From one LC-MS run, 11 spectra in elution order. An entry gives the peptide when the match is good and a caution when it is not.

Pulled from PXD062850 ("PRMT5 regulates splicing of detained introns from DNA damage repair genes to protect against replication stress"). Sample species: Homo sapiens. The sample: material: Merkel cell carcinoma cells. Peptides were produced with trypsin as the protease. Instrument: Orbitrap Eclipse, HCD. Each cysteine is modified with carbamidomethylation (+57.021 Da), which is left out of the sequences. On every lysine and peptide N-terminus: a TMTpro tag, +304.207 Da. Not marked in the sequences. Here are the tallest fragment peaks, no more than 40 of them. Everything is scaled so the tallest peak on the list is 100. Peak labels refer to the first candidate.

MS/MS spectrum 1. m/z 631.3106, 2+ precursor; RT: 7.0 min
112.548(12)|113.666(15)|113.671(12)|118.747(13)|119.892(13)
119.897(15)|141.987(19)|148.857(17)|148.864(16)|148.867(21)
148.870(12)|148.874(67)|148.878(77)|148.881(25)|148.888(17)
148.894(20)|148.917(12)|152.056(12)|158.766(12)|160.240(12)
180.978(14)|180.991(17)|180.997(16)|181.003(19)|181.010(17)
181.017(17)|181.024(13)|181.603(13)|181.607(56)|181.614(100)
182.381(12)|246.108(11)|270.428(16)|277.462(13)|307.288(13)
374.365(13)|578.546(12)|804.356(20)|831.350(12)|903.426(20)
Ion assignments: no assignments
Suggested sequence: no peptide assigned

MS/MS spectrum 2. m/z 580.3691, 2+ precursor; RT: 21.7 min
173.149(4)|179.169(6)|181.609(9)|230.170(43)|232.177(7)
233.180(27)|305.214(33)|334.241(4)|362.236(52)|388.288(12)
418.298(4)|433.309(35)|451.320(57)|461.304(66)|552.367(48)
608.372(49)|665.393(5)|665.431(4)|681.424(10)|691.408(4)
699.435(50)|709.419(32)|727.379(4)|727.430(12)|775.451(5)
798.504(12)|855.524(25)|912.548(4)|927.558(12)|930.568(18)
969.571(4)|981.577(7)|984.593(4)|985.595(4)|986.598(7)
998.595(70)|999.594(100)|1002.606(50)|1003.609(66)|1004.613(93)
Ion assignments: no assignments
Suggested sequence: unassigned

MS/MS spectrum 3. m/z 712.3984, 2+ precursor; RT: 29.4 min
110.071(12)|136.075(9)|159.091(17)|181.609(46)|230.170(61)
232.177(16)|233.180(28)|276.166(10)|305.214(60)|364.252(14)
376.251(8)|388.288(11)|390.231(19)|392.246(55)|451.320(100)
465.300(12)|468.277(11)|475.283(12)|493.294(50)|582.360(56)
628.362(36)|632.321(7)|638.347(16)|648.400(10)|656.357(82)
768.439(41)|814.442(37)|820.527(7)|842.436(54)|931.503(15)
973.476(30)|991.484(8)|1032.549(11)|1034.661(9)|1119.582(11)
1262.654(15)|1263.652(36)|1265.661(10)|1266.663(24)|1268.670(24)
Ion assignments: no assignments
Suggested sequence: no peptide assigned

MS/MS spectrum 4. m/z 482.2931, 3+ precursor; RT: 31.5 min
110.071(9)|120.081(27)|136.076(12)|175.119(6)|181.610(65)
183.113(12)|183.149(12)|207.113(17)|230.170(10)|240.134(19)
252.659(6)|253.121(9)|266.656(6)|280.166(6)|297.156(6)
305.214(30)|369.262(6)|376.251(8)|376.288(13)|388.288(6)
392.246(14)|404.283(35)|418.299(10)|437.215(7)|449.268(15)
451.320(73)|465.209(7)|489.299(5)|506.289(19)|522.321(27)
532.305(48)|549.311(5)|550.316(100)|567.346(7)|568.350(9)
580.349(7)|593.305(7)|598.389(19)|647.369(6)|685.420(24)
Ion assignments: 451.320 y1 +K, 598.389 y2 +F, 685.420 y3 +S, 392.246 b1 +S, 449.268 b2 +G, 550.316 b3 +T, 647.369 b4 +P, 532.305 b3-H2O, 522.321 a3, 120.081 immonium F, 305.214 cleaved tag
Suggested sequence: SGTPLSFK
Confidence: confident, 98%
Modified residues: only the fixed ones | Source protein: Protein NYNRIN (NYNRIN, Q9P2P1) | Location: 1887-1894 | Taxon: Homo sapiens

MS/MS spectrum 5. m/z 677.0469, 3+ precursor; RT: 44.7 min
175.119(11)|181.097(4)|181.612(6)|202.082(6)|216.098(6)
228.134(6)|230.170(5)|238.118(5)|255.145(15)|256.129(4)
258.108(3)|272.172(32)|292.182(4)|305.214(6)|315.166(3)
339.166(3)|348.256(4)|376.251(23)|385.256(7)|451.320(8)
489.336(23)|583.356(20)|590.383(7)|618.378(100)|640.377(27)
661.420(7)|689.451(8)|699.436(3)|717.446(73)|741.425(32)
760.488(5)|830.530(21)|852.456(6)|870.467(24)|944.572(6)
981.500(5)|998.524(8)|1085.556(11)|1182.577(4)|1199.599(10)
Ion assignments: 175.119 y1 +R, 181.097 y3++ +DA, 870.467 y8, 998.524 y9 +Q, 1085.556 y10 +S, 1199.599 y11 +N, 376.251 b1 +A, 852.456 y8-H2O, 981.500 y9-NH3, 1182.577 y11-NH3, 348.256 a1, 315.166 SQV internal, 305.214 cleaved tag
Suggested sequence: ANLRANSQVEALPDAR
Confidence: leaning, 75%
Other contenders: another sequence or form (doubtful, 25%)

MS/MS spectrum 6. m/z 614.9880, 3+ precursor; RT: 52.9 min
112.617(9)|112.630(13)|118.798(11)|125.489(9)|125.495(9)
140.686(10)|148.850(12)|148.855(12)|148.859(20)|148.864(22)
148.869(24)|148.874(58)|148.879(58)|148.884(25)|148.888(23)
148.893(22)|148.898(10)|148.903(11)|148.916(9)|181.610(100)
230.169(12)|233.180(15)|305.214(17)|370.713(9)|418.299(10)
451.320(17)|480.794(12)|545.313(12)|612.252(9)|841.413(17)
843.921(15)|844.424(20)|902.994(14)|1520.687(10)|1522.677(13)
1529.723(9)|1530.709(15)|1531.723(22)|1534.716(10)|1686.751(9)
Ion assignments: no assignments
Suggested sequence: unassigned

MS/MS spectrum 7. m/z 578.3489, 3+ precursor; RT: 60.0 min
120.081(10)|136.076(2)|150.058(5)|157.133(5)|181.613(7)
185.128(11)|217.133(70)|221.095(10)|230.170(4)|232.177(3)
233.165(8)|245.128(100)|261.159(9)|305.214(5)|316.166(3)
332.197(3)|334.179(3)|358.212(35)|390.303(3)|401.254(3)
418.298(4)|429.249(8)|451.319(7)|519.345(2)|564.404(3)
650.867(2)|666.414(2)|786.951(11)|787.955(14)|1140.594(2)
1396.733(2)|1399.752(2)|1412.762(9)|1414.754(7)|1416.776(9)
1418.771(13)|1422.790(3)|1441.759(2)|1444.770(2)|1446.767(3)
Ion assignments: no assignments
Suggested sequence: unassigned

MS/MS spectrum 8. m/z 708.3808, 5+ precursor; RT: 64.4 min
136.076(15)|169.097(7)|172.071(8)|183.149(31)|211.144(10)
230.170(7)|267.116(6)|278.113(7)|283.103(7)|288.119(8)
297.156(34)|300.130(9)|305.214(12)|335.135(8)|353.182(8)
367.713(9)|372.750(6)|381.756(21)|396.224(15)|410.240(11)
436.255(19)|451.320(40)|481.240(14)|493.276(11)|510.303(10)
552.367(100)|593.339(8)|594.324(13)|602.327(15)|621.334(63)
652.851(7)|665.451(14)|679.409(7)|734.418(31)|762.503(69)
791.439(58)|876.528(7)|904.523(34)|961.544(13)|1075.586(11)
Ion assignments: 451.320 y1 +K, 552.367 y2 +T, 665.451 y3 +I, 762.503 y4 +P, 381.756 y4++, 436.255 b1 +M, 493.276 b2 +G, 621.334 b3 +Q, 734.418 b4 +L, 791.439 b5 +G, 904.523 b6 +L, 961.544 b7 +G, 1075.586 b8 +N, 372.750 y4-H2O++, 593.339 a3, 876.528 a6, 169.097 PA internal, 172.071 GN internal, 183.149 PI-CO internal, 211.144 PI internal, 278.113 YN internal, 288.119 TDA internal, 297.156 PAQ internal, 300.130 GNQ internal, 335.135 YNG internal, 353.182 PSPA internal, 396.224 GQPI internal, 410.240 PAQI internal, 481.240 PSPAQ internal, 594.324 PSPAQI internal, 136.076 immonium Y, 305.214 cleaved tag
Suggested sequence: MGQLGLGNQTDAVPSPAQIMYNGQPITK
Confidence: fairly confident, 90%
Modified residues: only the fixed ones | Source protein: Protein RCC2 (RCC2, Q9P258) | Location: 231-258 | Taxon: Homo sapiens

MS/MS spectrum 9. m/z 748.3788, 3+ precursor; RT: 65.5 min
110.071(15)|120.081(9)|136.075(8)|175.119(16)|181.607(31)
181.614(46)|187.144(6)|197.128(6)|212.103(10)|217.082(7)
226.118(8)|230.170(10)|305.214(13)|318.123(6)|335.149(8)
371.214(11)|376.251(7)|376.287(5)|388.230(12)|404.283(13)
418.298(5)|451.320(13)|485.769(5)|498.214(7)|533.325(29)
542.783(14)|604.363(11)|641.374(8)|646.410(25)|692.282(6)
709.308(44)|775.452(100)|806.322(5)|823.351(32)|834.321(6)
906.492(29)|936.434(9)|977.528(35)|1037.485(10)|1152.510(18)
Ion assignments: no assignments
Suggested sequence: no confident match
Part of the spectrum fits: VELEMAIDTLNPNYCR [z=3] - 175.119 y1, 335.149 y2, 498.214 y3, 533.325 b2, 646.410 b3, 709.308 y5, 775.452 b4, 823.351 y6, 906.492 b5, 936.434 y7, 977.528 b6, 1037.485 y8, 1152.510 y9

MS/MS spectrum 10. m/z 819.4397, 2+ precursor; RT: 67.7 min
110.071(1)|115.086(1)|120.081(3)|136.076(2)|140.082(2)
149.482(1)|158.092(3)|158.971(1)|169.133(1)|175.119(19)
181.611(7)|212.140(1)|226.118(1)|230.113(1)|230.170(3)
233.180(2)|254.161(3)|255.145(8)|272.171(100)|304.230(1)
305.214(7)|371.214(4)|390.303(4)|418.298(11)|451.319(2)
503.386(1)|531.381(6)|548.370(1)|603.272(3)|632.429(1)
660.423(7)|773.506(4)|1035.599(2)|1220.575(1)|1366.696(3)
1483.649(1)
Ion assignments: no assignments
Suggested sequence: unknown

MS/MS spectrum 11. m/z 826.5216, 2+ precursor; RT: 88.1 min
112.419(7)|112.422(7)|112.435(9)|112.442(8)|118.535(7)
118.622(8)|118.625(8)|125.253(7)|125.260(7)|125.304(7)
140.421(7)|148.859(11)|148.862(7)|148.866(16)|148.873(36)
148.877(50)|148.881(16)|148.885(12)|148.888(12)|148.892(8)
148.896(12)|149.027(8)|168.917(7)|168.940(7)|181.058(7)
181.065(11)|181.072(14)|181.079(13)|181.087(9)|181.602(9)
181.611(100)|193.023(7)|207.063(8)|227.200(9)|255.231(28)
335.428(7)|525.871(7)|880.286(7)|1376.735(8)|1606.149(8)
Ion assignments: no assignments
Suggested sequence: unknown